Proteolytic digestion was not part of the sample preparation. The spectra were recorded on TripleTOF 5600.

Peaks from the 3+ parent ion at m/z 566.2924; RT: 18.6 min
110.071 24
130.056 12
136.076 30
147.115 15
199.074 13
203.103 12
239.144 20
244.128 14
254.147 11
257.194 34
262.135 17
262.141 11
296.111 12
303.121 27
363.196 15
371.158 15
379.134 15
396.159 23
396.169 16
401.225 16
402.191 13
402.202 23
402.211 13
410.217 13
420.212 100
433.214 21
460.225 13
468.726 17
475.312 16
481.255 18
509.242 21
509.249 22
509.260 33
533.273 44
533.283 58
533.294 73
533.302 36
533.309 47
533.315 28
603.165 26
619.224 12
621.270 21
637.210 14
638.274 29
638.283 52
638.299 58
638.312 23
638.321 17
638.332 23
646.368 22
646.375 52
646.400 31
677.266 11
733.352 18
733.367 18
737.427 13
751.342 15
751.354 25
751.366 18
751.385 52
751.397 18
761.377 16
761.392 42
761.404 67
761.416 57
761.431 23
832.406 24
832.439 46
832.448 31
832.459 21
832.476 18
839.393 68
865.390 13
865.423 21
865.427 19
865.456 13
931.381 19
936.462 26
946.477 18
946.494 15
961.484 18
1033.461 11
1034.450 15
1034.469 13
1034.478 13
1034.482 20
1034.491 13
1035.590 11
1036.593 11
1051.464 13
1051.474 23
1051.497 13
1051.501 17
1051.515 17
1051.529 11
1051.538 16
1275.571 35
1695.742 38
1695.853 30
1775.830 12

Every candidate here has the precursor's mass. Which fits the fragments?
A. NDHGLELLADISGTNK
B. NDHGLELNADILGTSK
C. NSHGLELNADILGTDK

C fits best. In terms of matched b and y ions, the counts are 1 for A, 1 for B and 18 for C.

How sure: 99%
Fragment annotation: 110.071: imm H, 147.115: y1, 244.128: y2-H2O, 262.141: y2, 363.196: y3, 379.134: b4-NH3, 396.159: b4, 402.202: y4-H2O, 420.212: y4, 433.214: b8++, 460.225: b9-NH3++, 468.726: b9++, 481.255: a5, 509.249: b5, 533.294: y5, 621.270: b6-NH3, 638.283: b6, 646.375: y6, 733.367: b7-H2O, 751.366: b7, 761.404: y7, 832.439: y8, 865.423: b8, 936.462: b9, 946.477: y9, 1033.461: b10-H2O, 1034.450: b10-NH3, 1034.469: b10-H2O isotope, 1034.478: b10-H2O isotope, 1051.474: b10